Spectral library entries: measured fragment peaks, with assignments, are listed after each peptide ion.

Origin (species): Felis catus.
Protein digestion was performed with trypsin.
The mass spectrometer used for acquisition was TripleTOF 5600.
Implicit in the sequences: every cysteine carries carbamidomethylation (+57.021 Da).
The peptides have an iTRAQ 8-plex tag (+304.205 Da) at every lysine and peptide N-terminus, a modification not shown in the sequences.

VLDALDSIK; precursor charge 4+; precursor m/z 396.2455
141.091(14)
157.133(13)
185.139(14)
187.070(18) <int DA>
188.153(11)
201.121(18) <int SI>
201.186(18)
205.192(11)
229.123(26)
255.137(11)
298.139(11)
300.159(26)
304.217(9)
305.210(85) <whole tag>
362.230(8)
387.220(8)
404.269(42)
404.289(31) <b_1>
450.322(10)
451.317(100) <y_1>
517.358(5) <b_2>
568.344(5)
632.384(74) <b_3>
633.419(10) <y_3-H2O>
651.430(5) <y_3>
674.423(5)
702.448(6)
703.427(50) <b_4>
766.458(10) <y_4>
931.530(5) <b_6>
How sure: confident

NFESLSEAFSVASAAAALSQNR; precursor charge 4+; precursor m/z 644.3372
136.074(31)
158.093(16) <y_1-NH3>
159.113(16)
175.117(28) <y_1>
212.100(15)
217.087(31)
246.240(44)
246.256(18)
262.151(18)
272.135(21) <y_2-NH3>
288.126(29)
289.144(18)
306.146(10)
316.164(12)
348.157(10)
374.223(10)
401.223(18)
408.186(18)
417.218(21) <y_3>
418.238(18)
419.230(15)
419.252(31) <b_1>
419.266(15)
420.239(64)
425.204(16)
469.239(12)
487.231(19) <y_4-NH3>
491.307(10)
504.225(13)
504.249(67) <y_4>
518.295(9)
519.313(75)
538.329(32) <a_2>
547.269(11)
554.247(23)
554.282(10)
566.304(24)
566.333(33) <b_2>
617.310(16)
617.334(33) <y_5>
638.381(20)
638.399(21)
665.386(9)
666.364(100)
666.402(44)
667.390(11)
671.348(10) <y_6-NH3>
678.352(11) <b_3-NH3>
688.380(64) <y_6>
689.356(10)
689.421(10)
690.369(11)
695.332(15)
695.362(36) <b_3>
695.402(10)
708.417(9)
717.296(39)
717.327(82)
759.385(18)
759.415(42) <y_7>
759.444(19)
764.374(23)
764.390(15) <b_4-H2O>
764.417(13)
765.399(18)
773.419(12)
779.443(10)
779.472(19)
782.383(34) <b_4>
782.424(16)
783.482(10)
784.467(9)
830.389(42)
830.418(38)
830.465(39)
836.450(13)
836.487(13)
837.474(14)
877.466(10) <b_5-H2O>
895.462(10) <b_5>
901.460(14)
901.485(10) <y_9>
919.527(44)
937.534(11)
964.503(16) <b_6-H2O>
977.440(11)
978.464(13)
982.502(13) <b_6>
988.513(48) <y_10>
1037.580(28)
1059.545(48) <y_11>
1078.511(12) <y_21^2+>
1084.598(15)
1111.556(16) <b_7>
1117.538(21)
1135.510(15)
1135.550(28)
1182.581(21) <b_8>
1182.658(9)
1245.645(13) <y_13>
How sure: confident

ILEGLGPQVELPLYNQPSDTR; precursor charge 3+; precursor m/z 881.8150
136.076(45) <imm(Y)>
145.107(28)
162.096(26)
172.110(22)
175.116(26) <y_1>
183.154(22)
201.184(35)
211.145(31)
215.133(23)
226.112(27)
227.124(31)
229.118(27)
244.085(22)
276.163(53) <y_2>
305.213(18) <whole tag>
308.183(18)
314.136(18)
326.175(23)
418.298(27) <b_1>
427.181(19)
432.257(19)
451.314(55)
451.346(18)
454.239(19)
458.246(19)
521.219(22)
526.272(19)
531.379(42) <b_2>
538.281(18)
547.337(18)
563.305(18)
575.274(22) <y_5>
606.397(18)
614.313(24)
620.345(19)
650.319(18)
660.432(22) <b_3>
671.306(19)
737.347(19)
792.401(31)
794.375(23)
798.447(18)
802.536(18)
817.388(23) <y_7>
830.496(28)
830.549(40)
864.424(19)
869.524(18) <b_6-H2O>
887.536(48) <b_6>
887.609(22)
905.439(14)
980.430(22) <y_8>
1088.511(18)
1094.522(18)
1112.657(45) <b_8>
1148.584(18)
1190.567(100) <y_10>
1190.623(53)
1198.564(18)
1258.661(19)
1303.689(14) <y_11>
1333.684(14)
1340.767(40) <b_10>
1377.592(14)
How sure: confident

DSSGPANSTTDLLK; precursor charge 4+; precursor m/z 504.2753
104.053(7)
129.104(6)
130.087(5)
136.077(3)
139.087(8)
141.092(8)
143.105(17)
145.098(4)
145.109(12)
147.110(5)
149.117(6)
155.081(4)
157.135(4)
158.082(5)
159.107(6)
160.089(4)
161.112(4)
162.092(5)
163.108(10)
169.100(3)
171.077(4)
175.116(5)
185.093(4)
189.088(6)
192.158(4)
201.183(42)
202.083(4)
203.184(20)
205.189(18)
213.117(4)
215.117(3)
215.133(5)
219.194(30)
221.196(14)
223.201(11)
233.138(3)
283.134(4)
305.208(10)
305.213(10) <whole tag>
305.221(4)
326.164(4)
331.147(6)
420.237(38) <b_1>
421.249(8)
433.253(4)
434.234(5)
434.253(11)
450.312(5)
451.318(100) <y_1>
468.280(5)
479.274(5) <a_2>
489.257(5) <b_2-H2O>
507.272(11) <b_2>
548.283(24)
549.281(85)
562.347(7)
564.387(5)
564.404(9) <y_2>
576.295(3) <b_3-H2O>
579.346(3)
579.365(3)
580.364(21)
594.310(8) <b_3>
623.335(4) <a_4>
633.292(4)
633.311(4) <b_4-H2O>
633.344(9)
634.318(6)
651.321(31) <b_4>
651.360(5)
652.303(8)
652.344(10)
677.489(4) <y_3>
679.326(14)
680.292(11)
680.313(20)
680.334(27)
687.286(4)
693.436(4)
704.360(5)
723.353(6)
723.383(5)
750.348(6)
750.369(7)
751.314(4)
751.341(36)
751.376(22)
791.407(7)
793.411(5)
819.401(10) <b_6>
820.439(4)
821.385(4)
822.360(4)
822.390(21)
822.421(7)
844.333(4)
934.461(4)
935.508(3)
1020.474(4) <b_8>
1060.434(4)
How sure: confident